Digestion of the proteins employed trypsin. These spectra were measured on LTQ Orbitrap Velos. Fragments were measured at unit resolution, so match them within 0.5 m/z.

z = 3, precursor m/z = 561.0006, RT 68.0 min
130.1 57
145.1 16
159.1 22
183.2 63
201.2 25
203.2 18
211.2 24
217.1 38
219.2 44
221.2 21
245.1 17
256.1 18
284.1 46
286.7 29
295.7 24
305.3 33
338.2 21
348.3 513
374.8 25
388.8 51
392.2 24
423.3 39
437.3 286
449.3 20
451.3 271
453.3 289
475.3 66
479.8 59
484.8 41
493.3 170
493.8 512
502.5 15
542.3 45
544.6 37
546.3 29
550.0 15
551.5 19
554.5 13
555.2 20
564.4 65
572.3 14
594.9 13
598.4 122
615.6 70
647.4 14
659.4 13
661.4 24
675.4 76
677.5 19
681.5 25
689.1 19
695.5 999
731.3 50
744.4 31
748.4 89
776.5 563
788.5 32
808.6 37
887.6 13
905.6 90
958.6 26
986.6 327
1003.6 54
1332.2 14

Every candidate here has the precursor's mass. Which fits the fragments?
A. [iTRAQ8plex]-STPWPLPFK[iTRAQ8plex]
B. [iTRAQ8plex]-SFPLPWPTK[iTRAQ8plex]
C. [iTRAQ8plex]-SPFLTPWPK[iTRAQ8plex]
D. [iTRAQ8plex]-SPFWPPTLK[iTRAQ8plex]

[iTRAQ8plex]-STPWPLPFK[iTRAQ8plex], listed as A. Matching b and y ions: 13 for A, 3 for B, 2 for C and 3 for D.

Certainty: very high, 99%
Assignments:
imm W: 159.1
y(3)²⁺: 348.3
b(4)²⁺: 388.8
b(1): 392.2
b(5)²⁺: 437.3
y(1): 451.3
y(5)²⁺: 453.3
b(2)-H2O: 475.3
b(6)-H2O²⁺: 484.8
b(2): 493.3
b(6)²⁺: 493.8
b(7)²⁺: 542.3
y(6)²⁺: 546.3
y(2): 598.4
y(3): 695.5
a(4): 748.4
b(4): 776.5
y(4): 808.6
y(5): 905.6
b(6): 986.6